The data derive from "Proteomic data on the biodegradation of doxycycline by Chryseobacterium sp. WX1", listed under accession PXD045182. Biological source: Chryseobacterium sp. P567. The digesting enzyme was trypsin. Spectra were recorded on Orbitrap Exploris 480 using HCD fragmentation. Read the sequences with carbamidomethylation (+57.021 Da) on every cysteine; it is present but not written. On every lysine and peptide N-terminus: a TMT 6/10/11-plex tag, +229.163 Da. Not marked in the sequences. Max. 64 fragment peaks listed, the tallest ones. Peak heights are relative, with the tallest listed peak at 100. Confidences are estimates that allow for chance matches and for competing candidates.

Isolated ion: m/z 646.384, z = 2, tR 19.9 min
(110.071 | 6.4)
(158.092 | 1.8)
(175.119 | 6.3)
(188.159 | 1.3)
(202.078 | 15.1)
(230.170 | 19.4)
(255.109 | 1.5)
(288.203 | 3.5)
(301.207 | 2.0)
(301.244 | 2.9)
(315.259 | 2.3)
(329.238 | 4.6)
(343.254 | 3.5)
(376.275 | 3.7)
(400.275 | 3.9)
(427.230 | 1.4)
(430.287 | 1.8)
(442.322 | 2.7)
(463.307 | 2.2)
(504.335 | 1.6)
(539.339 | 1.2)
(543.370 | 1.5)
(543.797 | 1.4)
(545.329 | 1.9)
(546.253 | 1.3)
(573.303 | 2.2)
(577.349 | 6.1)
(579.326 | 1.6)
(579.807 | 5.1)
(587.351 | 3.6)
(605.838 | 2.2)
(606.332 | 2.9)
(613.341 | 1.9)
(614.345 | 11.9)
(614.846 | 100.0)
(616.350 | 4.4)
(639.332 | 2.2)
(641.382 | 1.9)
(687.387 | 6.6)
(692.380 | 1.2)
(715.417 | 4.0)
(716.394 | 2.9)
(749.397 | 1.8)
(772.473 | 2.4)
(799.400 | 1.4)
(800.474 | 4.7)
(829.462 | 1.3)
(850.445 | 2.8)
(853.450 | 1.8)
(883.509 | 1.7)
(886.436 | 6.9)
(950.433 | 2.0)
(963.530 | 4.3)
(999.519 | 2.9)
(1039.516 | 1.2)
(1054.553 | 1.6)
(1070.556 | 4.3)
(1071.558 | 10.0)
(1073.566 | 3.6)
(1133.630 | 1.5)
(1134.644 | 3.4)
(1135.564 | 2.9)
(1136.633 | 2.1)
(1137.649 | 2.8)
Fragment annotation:
376.275  y1+ +K
463.307  y2+ +S
577.349  y3+ +N
692.380  y4+ +N(deam)
749.397  y5+ +G
850.445  y6+ +T
963.530  y7+ +I
329.238  b1+ +V
442.322  b2+ +I
543.370  b3+ +T
715.417  b5+ +GN(deam)
829.462  b6+ +N
301.244  a1+
230.170  intact tag
Sequence: VITGN(deam)NSK (confidence 0.90)
Molecular formula: C50[13C]8H100N12[15N]2O18
Calculated mass: 1290.7549 Da
Backbone bonds with an ion: 7 of 7
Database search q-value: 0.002
From protein: Ferric siderophore ABC transporter substrate-binding protein (EU348_18870, A0A411DS07)
Protein positions: 117-124
Neutral mass: 1290.753 Da